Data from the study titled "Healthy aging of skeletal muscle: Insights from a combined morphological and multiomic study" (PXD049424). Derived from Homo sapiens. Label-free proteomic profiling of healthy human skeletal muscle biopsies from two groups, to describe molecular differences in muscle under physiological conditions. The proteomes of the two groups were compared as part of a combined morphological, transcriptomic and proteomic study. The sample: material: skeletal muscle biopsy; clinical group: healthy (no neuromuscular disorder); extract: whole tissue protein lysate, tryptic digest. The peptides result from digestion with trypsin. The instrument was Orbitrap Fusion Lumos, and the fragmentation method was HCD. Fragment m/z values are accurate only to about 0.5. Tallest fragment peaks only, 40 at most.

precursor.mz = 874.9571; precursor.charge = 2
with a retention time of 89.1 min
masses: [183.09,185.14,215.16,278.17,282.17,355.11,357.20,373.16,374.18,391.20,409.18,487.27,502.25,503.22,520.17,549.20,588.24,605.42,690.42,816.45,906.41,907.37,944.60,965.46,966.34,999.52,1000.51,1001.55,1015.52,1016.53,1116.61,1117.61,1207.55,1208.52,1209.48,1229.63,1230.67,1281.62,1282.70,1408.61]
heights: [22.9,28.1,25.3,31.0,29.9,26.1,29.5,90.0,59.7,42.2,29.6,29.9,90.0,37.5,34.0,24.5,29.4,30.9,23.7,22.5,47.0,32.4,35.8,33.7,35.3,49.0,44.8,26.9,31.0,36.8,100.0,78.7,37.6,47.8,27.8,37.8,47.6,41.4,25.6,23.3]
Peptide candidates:
1. [Formyl]-FNTEITAENLTINLK	85%
2. anything else	15%
Modifications: formylation on the N-terminus
Formula: C77H125N19O27
Theoretical neutral mass: 1747.8992 Da
Error: +0.2 ppm
Matched intensity: 42%
Bonds covered: 7 of 14
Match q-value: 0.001
Taxon: Homo sapiens
Measured neutral mass: 1747.900 Da
Ions assigned:
- 487.27: y4
- 588.24: y5
- 944.60: y8
- 1015.52: y9
- 1116.61: y10
- 1229.63: y11
- 391.20: b3
- 520.17: b4
- 357.20: y3-NH3
- 373.16: b3-H2O
- 502.25: b4-H2O
- 503.22: b4-H2O isotope
- 1117.61: y10 isotope